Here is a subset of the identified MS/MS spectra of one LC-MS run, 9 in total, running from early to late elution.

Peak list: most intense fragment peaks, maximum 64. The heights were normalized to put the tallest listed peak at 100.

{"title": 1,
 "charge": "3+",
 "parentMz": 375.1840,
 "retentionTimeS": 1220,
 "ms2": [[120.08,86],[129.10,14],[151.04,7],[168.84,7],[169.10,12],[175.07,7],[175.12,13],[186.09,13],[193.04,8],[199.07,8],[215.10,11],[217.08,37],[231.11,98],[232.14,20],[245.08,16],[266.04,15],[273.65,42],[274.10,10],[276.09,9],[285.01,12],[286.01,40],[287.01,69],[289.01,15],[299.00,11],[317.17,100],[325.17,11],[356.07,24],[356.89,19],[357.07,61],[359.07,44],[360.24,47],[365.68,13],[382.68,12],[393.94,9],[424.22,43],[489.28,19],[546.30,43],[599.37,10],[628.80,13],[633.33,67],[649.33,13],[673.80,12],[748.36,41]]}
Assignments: 120.08 -> immonium F | 175.12 -> y(1) | 215.10 -> int. VD | 232.14 -> y(2) | 273.65 -> y(5)++ | 274.10 -> int. SGE | 317.17 -> y(6)++ | 360.24 -> y(3) | 365.68 -> y(7)-H2O++ | 424.22 -> y(8)++ | 489.28 -> y(4) | 546.30 -> y(5) | 633.33 -> y(6) | 748.36 -> y(7)
Top hit: EFVDSGEKGR
How sure: high, 99%
Monoisotopic mass: 1122.5306 Da
Error: -0.3 ppm
Backbone bonds with an ion: 8 of 9
Protein's organism: Homo sapiens
Observed mass: 1122.530 Da
Order taken from the database: E1-F2

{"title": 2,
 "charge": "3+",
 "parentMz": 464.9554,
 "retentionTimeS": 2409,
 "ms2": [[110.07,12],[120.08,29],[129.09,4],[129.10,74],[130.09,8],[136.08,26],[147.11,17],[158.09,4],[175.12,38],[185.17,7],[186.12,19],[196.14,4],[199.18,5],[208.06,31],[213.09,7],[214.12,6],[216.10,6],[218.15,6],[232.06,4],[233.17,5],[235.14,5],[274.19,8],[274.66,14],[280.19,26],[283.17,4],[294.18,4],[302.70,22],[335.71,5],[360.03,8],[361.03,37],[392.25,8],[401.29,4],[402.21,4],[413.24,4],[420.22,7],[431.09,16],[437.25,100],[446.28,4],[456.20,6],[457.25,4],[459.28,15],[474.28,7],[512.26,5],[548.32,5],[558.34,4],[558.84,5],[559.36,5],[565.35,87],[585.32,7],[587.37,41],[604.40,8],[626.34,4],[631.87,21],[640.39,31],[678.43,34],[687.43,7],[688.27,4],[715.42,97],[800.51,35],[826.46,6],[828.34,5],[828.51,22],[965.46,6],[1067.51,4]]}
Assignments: 120.08 -> immonium F | 136.08 -> immonium Y | 158.09 -> y(1)-NH3 | 175.12 -> y(1) | 233.17 -> a(2) | 274.19 -> y(2) | 274.66 -> y(4)-NH3++ | 283.17 -> y(4)++ | 420.22 -> y(3)-NH3 | 437.25 -> y(3) | 457.25 -> b(4)-NH3 | 459.28 -> p-NH3+++ | 474.28 -> b(4) | 548.32 -> y(4)-NH3 | 558.34 -> y(9)-NH3++ | 558.84 -> y(9)-NH3++ isotope | 565.35 -> y(4) | 587.37 -> b(5) | 631.87 -> y(10)-NH3++ | 640.39 -> y(10)++ | 678.43 -> y(5) | 687.43 -> a(6) | 715.42 -> b(6) | 800.51 -> a(7) | 828.51 -> b(7)
Top hit: LFRGLQIKYVR
How sure: high, 99%
Monoisotopic mass: 1391.8401 Da
Error: +3.0 ppm
Backbone bonds with an ion: 8 of 10
Protein's organism: Homo sapiens
Observed mass: 1391.844 Da
Order taken from the database: F2-G4

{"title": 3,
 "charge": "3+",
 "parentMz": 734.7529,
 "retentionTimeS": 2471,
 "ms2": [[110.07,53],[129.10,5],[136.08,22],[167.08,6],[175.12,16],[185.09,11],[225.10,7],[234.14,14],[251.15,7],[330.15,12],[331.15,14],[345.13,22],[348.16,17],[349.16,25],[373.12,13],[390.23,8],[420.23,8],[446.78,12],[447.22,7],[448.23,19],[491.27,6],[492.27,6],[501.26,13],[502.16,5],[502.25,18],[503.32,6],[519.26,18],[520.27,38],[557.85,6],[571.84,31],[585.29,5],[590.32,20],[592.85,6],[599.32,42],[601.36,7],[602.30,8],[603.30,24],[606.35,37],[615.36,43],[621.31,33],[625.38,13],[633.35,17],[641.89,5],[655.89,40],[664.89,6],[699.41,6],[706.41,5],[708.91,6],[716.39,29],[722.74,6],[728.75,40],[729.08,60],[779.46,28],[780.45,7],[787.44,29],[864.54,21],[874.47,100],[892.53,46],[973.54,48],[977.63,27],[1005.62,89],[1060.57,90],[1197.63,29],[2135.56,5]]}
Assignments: 110.07 -> immonium H | 175.12 -> y(1) | 225.10 -> int. HS | 251.15 -> int. LH | 390.23 -> b(7)++ | 446.78 -> b(8)++ | 503.32 -> b(9)++ | 571.84 -> b(10)++ | 590.32 -> y(12)-H2O++ | 599.32 -> y(12)++ | 606.35 -> b(11)-H2O++ | 615.36 -> b(11)++ | 625.38 -> b(5) | 655.89 -> b(12)-H2O++ | 664.89 -> b(12)++ | 699.41 -> b(13)-H2O++ | 728.75 -> p-H2O+++ | 729.08 -> p-NH3+++ | 779.46 -> b(7) | 787.44 -> y(8) | 874.47 -> y(9) | 892.53 -> b(8) | 973.54 -> y(10) | 977.63 -> a(9) | 1005.62 -> b(9) | 1060.57 -> y(11) | 1197.63 -> y(12)
Top hit: LIRQNPGILHSVSGGLQSAVR
How sure: fairly high, 90%
Monoisotopic mass: 2201.2393 Da
Error: -1.1 ppm
Backbone bonds with an ion: 9 of 20
Protein's organism: Homo sapiens
Observed mass: 2201.237 Da
Order taken from the database: L1-N5, P6-G7, G14-V20

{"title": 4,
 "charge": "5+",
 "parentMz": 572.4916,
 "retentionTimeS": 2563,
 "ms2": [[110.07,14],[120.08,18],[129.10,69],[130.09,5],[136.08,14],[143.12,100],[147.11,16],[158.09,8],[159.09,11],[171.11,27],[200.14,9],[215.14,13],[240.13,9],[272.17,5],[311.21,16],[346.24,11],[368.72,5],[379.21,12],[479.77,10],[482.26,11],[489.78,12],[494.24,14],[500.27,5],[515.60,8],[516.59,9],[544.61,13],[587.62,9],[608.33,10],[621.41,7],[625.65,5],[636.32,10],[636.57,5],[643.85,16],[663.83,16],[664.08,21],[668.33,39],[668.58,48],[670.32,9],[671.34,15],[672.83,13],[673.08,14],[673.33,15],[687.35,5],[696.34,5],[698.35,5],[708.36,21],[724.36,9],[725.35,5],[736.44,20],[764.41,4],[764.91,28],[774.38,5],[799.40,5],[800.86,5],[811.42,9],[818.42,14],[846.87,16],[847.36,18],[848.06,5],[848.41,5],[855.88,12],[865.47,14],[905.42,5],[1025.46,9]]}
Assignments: 110.07 -> immonium H | 120.08 -> immonium F | 129.10 -> y(1)-H2O | 130.09 -> y(1)-NH3 | 143.12 -> a(2) | 147.11 -> y(1) | 159.09 -> immonium W | 171.11 -> b(2) | 311.21 -> y(5)++ | 346.24 -> y(3) | 368.72 -> y(6)++ | 489.78 -> y(8)++ | 500.27 -> int. EEKI | 515.60 -> y(13)+++ | 544.61 -> y(14)+++ | 587.62 -> y(15)+++ | 621.41 -> y(5) | 687.35 -> y(17)+++ | 736.44 -> y(6) | 865.47 -> y(7)
Top hit: AVEEKIEWLESHQDADIEDFKAKK
How sure: fairly high, 90%
Monoisotopic mass: 2857.4134 Da
Error: +2.9 ppm
Backbone bonds with an ion: 11 of 23
Protein's organism: Homo sapiens
Observed mass: 2857.422 Da
Order taken from the database: A1-V2, E3-E7, W8-L9, H12-D16, F20-K21, A22-K23

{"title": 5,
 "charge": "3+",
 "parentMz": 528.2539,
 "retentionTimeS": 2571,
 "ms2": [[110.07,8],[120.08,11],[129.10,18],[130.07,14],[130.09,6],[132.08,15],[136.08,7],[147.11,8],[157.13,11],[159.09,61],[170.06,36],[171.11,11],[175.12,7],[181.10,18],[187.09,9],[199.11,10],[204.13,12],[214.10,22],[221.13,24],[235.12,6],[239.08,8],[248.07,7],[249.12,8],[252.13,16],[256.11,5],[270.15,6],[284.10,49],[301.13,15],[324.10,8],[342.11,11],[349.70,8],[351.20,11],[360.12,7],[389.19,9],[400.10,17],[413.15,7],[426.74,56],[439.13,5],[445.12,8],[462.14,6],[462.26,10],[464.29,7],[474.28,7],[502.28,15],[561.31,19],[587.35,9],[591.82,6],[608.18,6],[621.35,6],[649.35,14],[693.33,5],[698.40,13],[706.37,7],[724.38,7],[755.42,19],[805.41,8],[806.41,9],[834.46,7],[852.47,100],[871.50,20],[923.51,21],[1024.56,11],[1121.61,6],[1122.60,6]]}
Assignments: 110.07 -> immonium H | 120.08 -> immonium F | 129.10 -> y(1)-H2O | 130.09 -> y(1)-NH3 | 147.11 -> y(1) | 159.09 -> immonium W | 171.11 -> int. PT-CO | 181.10 -> int. PT-H2O | 199.11 -> int. PT | 204.13 -> y(2) | 235.12 -> int. PH | 252.13 -> int. PGP | 270.15 -> int. PTA | 284.10 -> b(2)-H2O | 349.70 -> y(6)++ | 351.20 -> y(3) | 389.19 -> int. PGPH | 426.74 -> y(8)++ | 445.12 -> b(3)-NH3 | 462.14 -> b(3) | 462.26 -> y(9)++ | 464.29 -> y(4) | 502.28 -> int. PGPHL | 561.31 -> y(11)++ | 649.35 -> int. PGPHLF | 698.40 -> y(6) | 755.42 -> y(7) | 852.47 -> y(8) | 923.51 -> y(9) | 1024.56 -> y(10) | 1121.61 -> y(11)
Top hit: WN[Deamidated]C[Carbamidomethyl]PTAPGPHLFGK
How sure: high, 98%
Monoisotopic mass: 1581.7398 Da
Error: +0.0 ppm
Backbone bonds with an ion: 10 of 13
Protein's organism: Homo sapiens
Observed mass: 1581.740 Da
Order taken from the database: W1-C3, P9-H10

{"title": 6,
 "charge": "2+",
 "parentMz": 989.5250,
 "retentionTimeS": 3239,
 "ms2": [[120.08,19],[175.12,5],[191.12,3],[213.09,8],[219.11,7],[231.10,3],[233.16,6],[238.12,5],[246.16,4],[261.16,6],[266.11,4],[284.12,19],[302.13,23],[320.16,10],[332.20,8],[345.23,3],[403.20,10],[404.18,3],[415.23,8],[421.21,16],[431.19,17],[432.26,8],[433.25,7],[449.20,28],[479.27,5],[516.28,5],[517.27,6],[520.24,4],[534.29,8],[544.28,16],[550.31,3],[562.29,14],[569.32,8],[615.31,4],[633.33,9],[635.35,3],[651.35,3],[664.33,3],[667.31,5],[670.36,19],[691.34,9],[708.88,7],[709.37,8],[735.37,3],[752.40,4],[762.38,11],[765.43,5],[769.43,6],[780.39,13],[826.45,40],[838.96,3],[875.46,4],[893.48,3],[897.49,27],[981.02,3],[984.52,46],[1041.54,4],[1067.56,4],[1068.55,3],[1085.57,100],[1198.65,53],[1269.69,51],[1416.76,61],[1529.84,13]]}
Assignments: 120.08 -> immonium F | 175.12 -> y(1) | 191.12 -> int. AF-CO | 213.09 -> b(2)-H2O | 219.11 -> int. AF | 231.10 -> b(2) | 233.16 -> int. FI-CO | 246.16 -> y(2) | 261.16 -> int. FI | 284.12 -> b(3)-H2O | 302.13 -> b(3) | 320.16 -> int. TAF | 332.20 -> int. AFI | 345.23 -> y(3) | 415.23 -> y(4)-NH3 | 421.21 -> a(4) | 431.19 -> b(4)-H2O | 432.26 -> y(4) | 433.25 -> int. TAFI | 449.20 -> b(4) | 479.27 -> int. AFIF | 534.29 -> a(5) | 544.28 -> b(5)-H2O | 562.29 -> b(5) | 569.32 -> y(5) | 635.35 -> y(13)++ | 670.36 -> y(6) | 691.34 -> b(6)-H2O | 708.88 -> y(14)++ | 752.40 -> y(7)-NH3 | 762.38 -> b(7)-H2O | 765.43 -> y(15)++ | 769.43 -> y(7) | 780.39 -> b(7) | 826.45 -> y(8) | 838.96 -> y(16)++ | 875.46 -> b(8)-H2O | 893.48 -> b(8) | 897.49 -> y(9) | 984.52 -> y(10) | 1067.56 -> y(11)-H2O | 1068.55 -> y(11)-NH3 | 1085.57 -> y(11) | 1198.65 -> y(12) | 1269.69 -> y(13) | 1416.76 -> y(14) | 1529.84 -> y(15)
Top hit: ETAFIFAITSAGVTHSVAR
How sure: high, 99%
Monoisotopic mass: 1977.0320 Da
Error: +1.8 ppm
Backbone bonds with an ion: 17 of 18
Protein's organism: Homo sapiens
Observed mass: 1977.035 Da
Order taken from the database: E1-T2

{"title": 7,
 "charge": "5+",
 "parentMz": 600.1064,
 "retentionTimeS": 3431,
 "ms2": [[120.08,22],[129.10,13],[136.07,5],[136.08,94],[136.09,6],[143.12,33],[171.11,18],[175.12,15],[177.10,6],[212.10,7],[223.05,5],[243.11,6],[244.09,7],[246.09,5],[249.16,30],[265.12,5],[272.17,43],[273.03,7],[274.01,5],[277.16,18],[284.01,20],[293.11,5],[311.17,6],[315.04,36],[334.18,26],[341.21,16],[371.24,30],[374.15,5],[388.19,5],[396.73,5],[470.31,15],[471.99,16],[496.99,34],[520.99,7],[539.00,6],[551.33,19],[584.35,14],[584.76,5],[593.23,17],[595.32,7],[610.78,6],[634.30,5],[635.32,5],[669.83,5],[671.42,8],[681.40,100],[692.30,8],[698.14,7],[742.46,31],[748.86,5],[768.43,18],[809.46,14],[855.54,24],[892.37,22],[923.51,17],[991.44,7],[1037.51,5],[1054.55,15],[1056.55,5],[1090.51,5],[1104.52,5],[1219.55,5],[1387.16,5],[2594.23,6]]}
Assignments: 136.08 -> immonium Y | 143.12 -> a(2) | 171.11 -> b(2) | 175.12 -> y(1) | 212.10 -> int. PN | 243.11 -> int. NQ | 244.09 -> int. DQ | 246.09 -> int. MN | 249.16 -> int. YL-CO | 265.12 -> int. EY-CO | 272.17 -> y(2) | 277.16 -> int. YL | 293.11 -> int. EY | 311.17 -> int. PNV | 334.18 -> b(3) | 341.21 -> y(6)++ | 371.24 -> y(3) | 374.15 -> int. MNQ | 470.31 -> y(4) | 584.35 -> y(5) | 593.23 -> int. PHDQD | 669.83 -> b(12)++ | 681.40 -> y(6) | 692.30 -> int. PHDQDV | 809.46 -> y(7) | 923.51 -> y(8) | 1037.51 -> y(9)-NH3 | 1054.55 -> y(9)
Top hit: AVYLGELPHDQDVVEYIMNQPNVVPR with an M+1 precursor
How sure: fairly high, 90%
Monoisotopic mass: 2994.4909 Da
Backbone bonds with an ion: 12 of 25
Protein's organism: Homo sapiens
Observed mass: 2995.496 Da (M+1 peak)
Order taken from the database: A1-V2, L4-D12, V13-I17

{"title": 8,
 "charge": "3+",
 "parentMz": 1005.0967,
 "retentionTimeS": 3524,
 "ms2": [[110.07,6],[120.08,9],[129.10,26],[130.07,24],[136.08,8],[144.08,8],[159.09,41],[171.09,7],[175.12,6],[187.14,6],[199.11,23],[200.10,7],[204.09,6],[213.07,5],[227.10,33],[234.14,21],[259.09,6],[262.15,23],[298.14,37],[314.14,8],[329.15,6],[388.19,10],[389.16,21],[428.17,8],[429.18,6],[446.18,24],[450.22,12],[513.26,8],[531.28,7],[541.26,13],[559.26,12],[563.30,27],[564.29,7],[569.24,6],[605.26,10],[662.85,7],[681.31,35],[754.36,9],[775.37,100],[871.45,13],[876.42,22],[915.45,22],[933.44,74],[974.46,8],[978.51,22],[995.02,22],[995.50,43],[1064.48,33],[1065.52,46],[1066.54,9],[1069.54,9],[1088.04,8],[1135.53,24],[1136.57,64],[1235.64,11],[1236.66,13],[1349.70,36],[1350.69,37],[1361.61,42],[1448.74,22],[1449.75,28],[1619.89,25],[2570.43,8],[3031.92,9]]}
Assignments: 120.08 -> immonium F | 159.09 -> immonium W | 175.12 -> y(1) | 200.10 -> b(2) | 262.15 -> y(2) | 298.14 -> int. PEA | 314.14 -> int. SPE | 329.15 -> b(3) | 388.19 -> y(6)++ | 429.18 -> int. PEAM | 559.26 -> y(10)-H2O++ | 605.26 -> b(5) | 681.31 -> y(12)++ | 775.37 -> y(6) | 876.42 -> y(7) | 933.44 -> y(8) | 1064.48 -> y(9) | 1135.53 -> y(10) | 1361.61 -> y(12)
Top hit: AQEEFGQGEWSEWSPEAMGTPWTESR with an M+1 precursor
How sure: fairly high, 90%
Monoisotopic mass: 3011.2668 Da
Backbone bonds with an ion: 11 of 25
Protein's organism: Homo sapiens
Observed mass: 3012.268 Da (M+1 peak)
Order taken from the database: A1-Q2, E4-F5, G6-S14, P15-E16, P21-E24

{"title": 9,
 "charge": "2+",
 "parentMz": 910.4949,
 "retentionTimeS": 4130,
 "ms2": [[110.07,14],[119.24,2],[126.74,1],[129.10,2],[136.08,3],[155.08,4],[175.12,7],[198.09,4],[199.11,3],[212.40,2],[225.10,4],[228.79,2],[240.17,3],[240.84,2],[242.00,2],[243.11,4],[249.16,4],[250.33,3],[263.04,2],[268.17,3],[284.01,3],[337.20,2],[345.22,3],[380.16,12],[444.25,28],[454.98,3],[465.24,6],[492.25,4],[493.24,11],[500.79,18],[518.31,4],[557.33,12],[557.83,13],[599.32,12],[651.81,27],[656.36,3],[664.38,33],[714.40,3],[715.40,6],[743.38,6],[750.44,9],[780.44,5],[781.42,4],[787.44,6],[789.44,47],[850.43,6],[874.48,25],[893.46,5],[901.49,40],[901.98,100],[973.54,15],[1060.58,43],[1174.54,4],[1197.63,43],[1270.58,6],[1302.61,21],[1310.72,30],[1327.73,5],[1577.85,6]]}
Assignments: 110.07 -> immonium H | 155.08 -> int. PG | 175.12 -> y(1) | 225.10 -> b(2)-H2O | 243.11 -> b(2) | 268.17 -> int. PGI | 345.22 -> y(3) | 380.16 -> b(4)-NH3 | 465.24 -> b(9)-NH3++ | 492.25 -> b(5)-H2O | 493.24 -> b(5)-NH3 | 518.31 -> int. PGILH | 599.32 -> y(12)++ | 656.36 -> y(6)-NH3 | 743.38 -> b(7)-NH3 | 780.44 -> y(16)-H2O++ | 787.44 -> y(8) | 789.44 -> y(16)++ | 874.48 -> y(9) | 901.49 -> p-H2O++ | 901.98 -> p-NH3++ | 973.54 -> y(10) | 1060.58 -> y(11) | 1197.63 -> y(12) | 1310.72 -> y(13) | 1577.85 -> y(16)
Top hit: QNPGILHSVSGGLQSAVR
How sure: high, 99%
Monoisotopic mass: 1818.9700 Da
Error: +2.9 ppm
Backbone bonds with an ion: 9 of 17
Protein's organism: Homo sapiens
Observed mass: 1818.975 Da
Order taken from the database: Q1-N2, P3-I5, G11-S15, A16-V17

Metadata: Organism: Homo sapiens. The protease used was trypsin. The data were collected using HCD fragmentation.